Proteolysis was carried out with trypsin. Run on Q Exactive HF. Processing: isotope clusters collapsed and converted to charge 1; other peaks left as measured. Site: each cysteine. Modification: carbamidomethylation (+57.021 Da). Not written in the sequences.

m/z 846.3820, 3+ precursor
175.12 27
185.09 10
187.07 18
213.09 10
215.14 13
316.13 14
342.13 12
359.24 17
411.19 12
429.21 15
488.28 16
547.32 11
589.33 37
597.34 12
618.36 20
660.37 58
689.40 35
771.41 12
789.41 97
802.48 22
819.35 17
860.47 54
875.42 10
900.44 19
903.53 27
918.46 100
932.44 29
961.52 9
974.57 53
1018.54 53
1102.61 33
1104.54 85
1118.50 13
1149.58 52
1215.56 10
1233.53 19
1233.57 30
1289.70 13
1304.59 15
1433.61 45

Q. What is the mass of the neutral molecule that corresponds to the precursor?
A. The expression (m/z − 1.00728) × 3 evaluates to 2536.124 Da.

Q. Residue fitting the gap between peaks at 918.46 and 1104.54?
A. With a residue mass of 186.08, tryptophan (W) matches the gap of 186.08.

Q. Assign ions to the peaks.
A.
m/z 175.12: y1+
m/z 359.24: y3+
m/z 488.28: y4+
m/z 589.33: y5+
m/z 660.37: y6+
m/z 789.41: y7+
m/z 918.46: y8+
m/z 1104.54: y9+
m/z 1233.57: y10+
m/z 213.09: b2+
m/z 342.13: b3+
m/z 819.35: b7+
m/z 932.44: b8+
m/z 1118.50: b10+
m/z 1233.53: b11+
m/z 1433.61: b13+
m/z 771.41: y7-H2O+
m/z 900.44: y8-H2O+
m/z 1215.56: y10-H2O+
m/z 185.09: a2+
m/z 187.07: internal-GE
m/z 316.13: internal-EW

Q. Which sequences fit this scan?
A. DPESDKFIGEDAEWEEATEALR
Posterior probability: 99%

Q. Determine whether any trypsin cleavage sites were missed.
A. 1 found, after K6.